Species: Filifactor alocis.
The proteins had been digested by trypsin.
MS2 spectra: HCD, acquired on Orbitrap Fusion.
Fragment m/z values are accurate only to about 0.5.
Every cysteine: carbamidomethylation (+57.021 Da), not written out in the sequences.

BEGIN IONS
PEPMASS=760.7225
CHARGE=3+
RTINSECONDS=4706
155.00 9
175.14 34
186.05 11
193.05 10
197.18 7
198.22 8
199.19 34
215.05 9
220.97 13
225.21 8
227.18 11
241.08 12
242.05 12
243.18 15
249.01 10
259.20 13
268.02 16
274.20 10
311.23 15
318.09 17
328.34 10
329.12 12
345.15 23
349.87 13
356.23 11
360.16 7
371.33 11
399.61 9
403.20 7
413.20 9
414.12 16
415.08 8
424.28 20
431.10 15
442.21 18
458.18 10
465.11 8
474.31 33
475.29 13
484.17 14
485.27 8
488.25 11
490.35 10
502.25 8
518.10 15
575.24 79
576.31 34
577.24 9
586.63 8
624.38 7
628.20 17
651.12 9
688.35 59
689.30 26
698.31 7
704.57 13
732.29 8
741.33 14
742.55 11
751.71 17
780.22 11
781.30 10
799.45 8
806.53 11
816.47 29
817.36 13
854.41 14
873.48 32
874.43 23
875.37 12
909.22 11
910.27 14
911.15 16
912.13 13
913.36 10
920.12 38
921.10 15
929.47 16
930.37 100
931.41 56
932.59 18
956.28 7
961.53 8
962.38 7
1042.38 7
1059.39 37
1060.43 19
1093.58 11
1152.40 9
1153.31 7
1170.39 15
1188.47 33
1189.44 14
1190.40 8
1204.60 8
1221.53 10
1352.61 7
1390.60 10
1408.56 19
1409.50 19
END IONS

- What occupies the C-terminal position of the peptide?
  Arginine (R)

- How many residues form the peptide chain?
  22 residues long.

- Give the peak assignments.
  y1 (175.14); a2 (199.19); b2 (227.18); y2 (274.20); y3 (345.15); b5-H2O (424.28); b5 (442.21); y4 (474.31); y4 13C (475.29); y5 (575.24); y5 13C (576.31); y6 (688.35); y6 13C (689.30); b14 2+ or y13 2+ (704.57); b8-H2O (741.33); y7-NH3 (799.45); y7 (816.47); y7 13C (817.36); b9-H2O (854.41); y8 (873.48); y17 2+ (920.12); b10 (929.47); y9 (930.37); y9 13C (931.41); y10-NH3 (1042.38); y10 (1059.39); y10 13C (1060.43); y11 (1188.47); y11 13C (1189.44); b12 (1221.53); y13 (1408.56); y13 13C (1409.50)

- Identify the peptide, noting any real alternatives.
  LIGSAPGYIGYEEGGQLTEAVR [firm]